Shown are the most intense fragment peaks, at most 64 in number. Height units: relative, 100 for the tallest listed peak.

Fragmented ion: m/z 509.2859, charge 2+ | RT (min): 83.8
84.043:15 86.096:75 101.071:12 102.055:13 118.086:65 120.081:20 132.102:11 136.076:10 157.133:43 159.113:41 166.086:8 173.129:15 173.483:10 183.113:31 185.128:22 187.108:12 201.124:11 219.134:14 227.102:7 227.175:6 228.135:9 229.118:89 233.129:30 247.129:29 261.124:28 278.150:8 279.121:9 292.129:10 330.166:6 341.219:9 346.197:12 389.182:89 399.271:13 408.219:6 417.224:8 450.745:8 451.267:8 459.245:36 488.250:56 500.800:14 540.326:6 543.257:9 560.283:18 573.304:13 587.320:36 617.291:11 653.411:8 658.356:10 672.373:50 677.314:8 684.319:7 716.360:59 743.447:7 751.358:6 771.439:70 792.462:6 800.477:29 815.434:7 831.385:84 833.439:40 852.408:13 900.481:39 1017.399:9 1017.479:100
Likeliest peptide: ALPYQVVEV
Confidence: firm
Modifications: none | Molecular formula: C48H76N10O14 | Precursor mass error: +2.9 ppm | Intensity explained: 55% | Bonds covered: 5 of 8 | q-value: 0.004 | From protein: Prostaglandin E synthase 2 (PTGES2, Q9H7Z7) | Position in protein: 124-132 | Organism: Homo sapiens | Measured neutral mass: 1016.557 Da
Fragment assignments:
mz,ion
84.043,immonium E-H2O
86.096,immonium L/I
101.071,immonium Q
102.055,immonium E
118.086,y1+
136.076,immonium Y
157.133,a2+
185.128,b2+
229.118,y2-H2O+
247.129,y2+
346.197,y3+
389.182,internal PYQ
488.250,internal PYQV
573.304,b5+
587.320,internal PYQVV
672.373,b6+
716.360,internal PYQVVE
743.447,a7+
771.439,b7+
815.434,y7-H2O+
833.439,y7+
900.481,b8+

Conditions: Sampled organism(s): Homo sapiens. The workflow contained no protease digestion step. The measurements were made on Orbitrap Fusion.